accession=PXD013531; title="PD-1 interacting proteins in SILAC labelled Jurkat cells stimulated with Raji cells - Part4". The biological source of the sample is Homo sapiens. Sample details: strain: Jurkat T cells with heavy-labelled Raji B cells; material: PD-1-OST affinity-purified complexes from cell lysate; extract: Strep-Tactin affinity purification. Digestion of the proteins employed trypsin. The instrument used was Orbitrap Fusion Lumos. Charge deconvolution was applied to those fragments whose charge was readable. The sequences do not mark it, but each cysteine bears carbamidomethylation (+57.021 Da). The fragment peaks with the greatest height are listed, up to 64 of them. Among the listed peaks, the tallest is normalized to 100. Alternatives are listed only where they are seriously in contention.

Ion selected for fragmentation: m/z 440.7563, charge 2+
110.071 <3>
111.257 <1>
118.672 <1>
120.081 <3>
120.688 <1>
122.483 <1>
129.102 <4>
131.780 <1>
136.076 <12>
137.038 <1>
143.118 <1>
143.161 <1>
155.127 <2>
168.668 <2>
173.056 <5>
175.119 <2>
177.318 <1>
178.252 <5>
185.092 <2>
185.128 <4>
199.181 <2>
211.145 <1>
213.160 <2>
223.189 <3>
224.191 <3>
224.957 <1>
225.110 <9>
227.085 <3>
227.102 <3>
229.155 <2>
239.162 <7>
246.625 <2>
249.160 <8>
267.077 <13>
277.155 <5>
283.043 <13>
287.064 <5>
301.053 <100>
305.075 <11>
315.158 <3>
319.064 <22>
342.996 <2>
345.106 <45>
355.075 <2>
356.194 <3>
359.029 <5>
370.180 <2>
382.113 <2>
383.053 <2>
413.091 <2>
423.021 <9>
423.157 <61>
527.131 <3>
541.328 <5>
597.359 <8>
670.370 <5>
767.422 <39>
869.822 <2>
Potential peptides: {"LPELLCK[+8.0142]": "65%", "other": "35%"}
Observed mass: 879.498 Da
Fragment matches:
| m/z | ion |
|---|---|
| 767.422 | y6 |
| 541.328 | y4 |
| 670.370 | y5 |
| 315.158 | y2 |
| 155.127 | y1 |
| 211.145 | b2 |